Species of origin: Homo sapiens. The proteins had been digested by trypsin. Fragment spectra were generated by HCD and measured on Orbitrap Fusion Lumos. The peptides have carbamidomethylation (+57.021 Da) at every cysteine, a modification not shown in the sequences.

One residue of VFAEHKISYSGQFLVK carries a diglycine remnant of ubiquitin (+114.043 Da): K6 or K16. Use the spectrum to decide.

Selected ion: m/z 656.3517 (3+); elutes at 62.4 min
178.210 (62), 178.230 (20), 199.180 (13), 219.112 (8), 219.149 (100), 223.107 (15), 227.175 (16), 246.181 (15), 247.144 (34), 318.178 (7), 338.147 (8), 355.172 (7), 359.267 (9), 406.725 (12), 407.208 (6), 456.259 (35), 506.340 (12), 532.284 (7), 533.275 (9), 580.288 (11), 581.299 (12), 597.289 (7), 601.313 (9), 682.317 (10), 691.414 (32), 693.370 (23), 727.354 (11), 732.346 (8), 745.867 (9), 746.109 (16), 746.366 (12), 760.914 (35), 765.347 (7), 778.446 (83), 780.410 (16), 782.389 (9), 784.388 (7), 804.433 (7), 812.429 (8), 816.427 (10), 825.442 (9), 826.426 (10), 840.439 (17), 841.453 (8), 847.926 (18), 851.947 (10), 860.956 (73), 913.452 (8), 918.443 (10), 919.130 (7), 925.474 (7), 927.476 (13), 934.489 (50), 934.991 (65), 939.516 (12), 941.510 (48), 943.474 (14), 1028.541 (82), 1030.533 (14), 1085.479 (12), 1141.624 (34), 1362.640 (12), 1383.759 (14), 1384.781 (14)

Ion(s) y7 at 778.446, y8 at 941.510 and y9 at 1028.541: match for K6, no match for K16. Assigned site K6: VFAEHK(+114.04)ISYSGQFLVK.

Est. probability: 0.99
Fragment assignments: a2 at 219.15 | y7 at 778.45 | y9 at 1028.54 | y14++ at 860.96 | y15++ isotope at 934.99 | y15++ at 934.49 | y8 at 941.51 | y12++ at 760.91 | b2 at 247.14 | y10 at 1141.62 | y6 at 691.41 | y2 at 246.18 | y11 at 1383.76 | internal-AEHK(+114.04) at 580.29 | b6 at 826.43 | y14-H2O++ at 851.95 | y13-H2O++ at 816.43 | y3 at 359.27 | y13++ at 825.44 | internal-AEH at 338.15 | internal-FA at 219.11 | b3 at 318.18